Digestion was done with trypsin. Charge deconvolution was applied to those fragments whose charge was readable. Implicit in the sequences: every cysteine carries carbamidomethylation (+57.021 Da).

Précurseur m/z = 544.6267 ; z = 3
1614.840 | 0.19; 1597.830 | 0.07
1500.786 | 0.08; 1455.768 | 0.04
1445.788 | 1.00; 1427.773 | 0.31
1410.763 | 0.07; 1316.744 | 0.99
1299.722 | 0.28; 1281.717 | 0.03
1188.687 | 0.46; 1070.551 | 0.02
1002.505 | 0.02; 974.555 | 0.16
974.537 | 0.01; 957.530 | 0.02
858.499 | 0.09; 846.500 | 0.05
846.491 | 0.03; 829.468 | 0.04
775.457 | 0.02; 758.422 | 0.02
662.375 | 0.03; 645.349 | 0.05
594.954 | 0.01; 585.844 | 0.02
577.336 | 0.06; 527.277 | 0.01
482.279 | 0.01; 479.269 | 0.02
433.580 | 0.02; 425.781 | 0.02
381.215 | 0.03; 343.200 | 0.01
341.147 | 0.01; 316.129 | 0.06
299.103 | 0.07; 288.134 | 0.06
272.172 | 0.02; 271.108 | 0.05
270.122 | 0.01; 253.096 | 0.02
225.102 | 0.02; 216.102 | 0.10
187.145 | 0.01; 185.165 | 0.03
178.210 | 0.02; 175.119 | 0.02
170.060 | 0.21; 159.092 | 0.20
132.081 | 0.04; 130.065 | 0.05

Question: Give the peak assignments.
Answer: 175.119 [y(1)+]; 272.172 [y(2)+]; 662.375 [y(5)+]; 775.457 [y(6)+]; 846.491 [y(7)+]; 974.555 [y(8)+]; 1188.687 [y(10)+]; 1316.744 [y(11)+]; 1445.788 [y(12)+]; 316.129 [b(2)+]; 482.279 [y(4)-NH3+]; 645.349 [y(5)-NH3+]; 829.468 [y(7)-NH3+]; 957.530 [y(8)-NH3+]; 479.269 [y(8)-NH3++]; 585.844 [y(10)-H2O++]; 1299.722 [y(11)-NH3+]; 1427.773 [y(12)-H2O+]; 288.134 [a(2)+]; 343.200 [int. QTL]; 159.092 [Imm-W]

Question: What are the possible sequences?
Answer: WEQTLQALYARPR
Reliability: firm